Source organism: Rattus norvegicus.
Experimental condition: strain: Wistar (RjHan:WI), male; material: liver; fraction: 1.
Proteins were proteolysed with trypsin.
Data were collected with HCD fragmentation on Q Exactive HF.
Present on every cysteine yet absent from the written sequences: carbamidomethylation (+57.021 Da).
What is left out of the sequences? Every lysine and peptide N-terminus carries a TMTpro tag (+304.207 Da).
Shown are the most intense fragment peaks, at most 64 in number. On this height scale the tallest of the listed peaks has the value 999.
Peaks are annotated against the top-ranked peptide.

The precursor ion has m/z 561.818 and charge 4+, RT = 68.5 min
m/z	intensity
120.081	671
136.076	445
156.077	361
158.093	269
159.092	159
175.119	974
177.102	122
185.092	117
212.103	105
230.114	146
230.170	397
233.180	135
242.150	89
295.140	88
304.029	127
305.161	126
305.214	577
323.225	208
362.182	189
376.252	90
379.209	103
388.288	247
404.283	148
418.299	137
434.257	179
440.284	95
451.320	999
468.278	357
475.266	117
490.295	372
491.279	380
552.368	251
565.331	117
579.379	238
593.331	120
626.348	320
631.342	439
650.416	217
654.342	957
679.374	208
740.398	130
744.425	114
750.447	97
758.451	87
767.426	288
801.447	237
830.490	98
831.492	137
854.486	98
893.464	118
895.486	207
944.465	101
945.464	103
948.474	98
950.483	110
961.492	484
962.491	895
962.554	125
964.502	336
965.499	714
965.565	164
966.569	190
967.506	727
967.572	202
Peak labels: y1 +K (451.320), y2 +Q (579.379), y3 +A (650.416), b1 +E (434.257), b2 +G (491.279), b3 +Y (654.342), b4 +L (767.426), b5 +Q (895.486), a3 (626.348), int GAT-H2O (212.103), int GAT (230.114), int IGA (242.150), imm(Y) (136.076), cleaved tag (305.214)
Best match: EGYLQIGATTQQAQK
How sure: secure
Mods: only the fixed ones
Formula: C86[13C]14H164N22[15N]4O31
Matched intensity: 30%
Neutral mass: 2243.243 Da